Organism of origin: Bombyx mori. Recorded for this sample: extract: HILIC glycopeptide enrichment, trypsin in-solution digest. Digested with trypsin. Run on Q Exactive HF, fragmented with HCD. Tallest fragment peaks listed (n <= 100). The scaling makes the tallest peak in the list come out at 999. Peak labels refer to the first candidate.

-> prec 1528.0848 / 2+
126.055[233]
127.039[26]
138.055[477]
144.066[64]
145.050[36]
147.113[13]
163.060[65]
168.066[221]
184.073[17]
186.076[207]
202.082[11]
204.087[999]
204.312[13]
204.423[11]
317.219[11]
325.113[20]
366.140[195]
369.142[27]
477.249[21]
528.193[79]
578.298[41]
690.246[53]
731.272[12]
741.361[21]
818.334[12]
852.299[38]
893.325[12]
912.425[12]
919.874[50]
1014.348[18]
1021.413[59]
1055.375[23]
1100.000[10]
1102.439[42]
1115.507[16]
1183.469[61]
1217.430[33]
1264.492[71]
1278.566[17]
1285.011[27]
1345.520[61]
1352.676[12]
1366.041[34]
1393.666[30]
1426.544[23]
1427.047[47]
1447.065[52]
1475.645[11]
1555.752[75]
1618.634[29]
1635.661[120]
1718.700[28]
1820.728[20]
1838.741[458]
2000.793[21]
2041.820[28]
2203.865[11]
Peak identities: y1 +K (147.11) | y3 +GL (317.22) | y4 +C(+57.02) (477.25) | y5 +T (578.30) | y6 +Y (741.36) | y8 +GN (912.43) | b2 +SN (202.08) | b2-H2O (184.07) | HexNAc fragment oxonium (138.06) | HexNAc fragment oxonium (144.07) | HexNAc-2H2O oxonium (168.07) | HexNAc-H2O oxonium (186.08) | HexNAc oxonium (204.09) | HexHexNAc oxonium (366.14) | Hex2HexNAc oxonium (528.19) | Y0^2+ (818.33) | Y1^2+ (919.87) | Y2^2+ (1021.41) | Y3^2+ (1102.44) | Y4^2+ (1183.47) | Y5^2+ (1264.49) | Y0 (1635.66) | Y1 (1838.74) | Y2 (2041.82) | Y3 (2203.87)
Sequence: SNEDDYGN(+1419.50)YTC(+57.02)GLK (90%)
Modifications: an N-glycan of composition HexNAc3Hex5 on N8 and carbamidomethylation on C11
Formula: C121H187N21O68S
Monoisotopic mass: 3054.1541 Da
Mass error: +0.3 ppm
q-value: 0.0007
Residues the ladder does not order: S1-N2, E3-Y6, G7-N8, G12-L13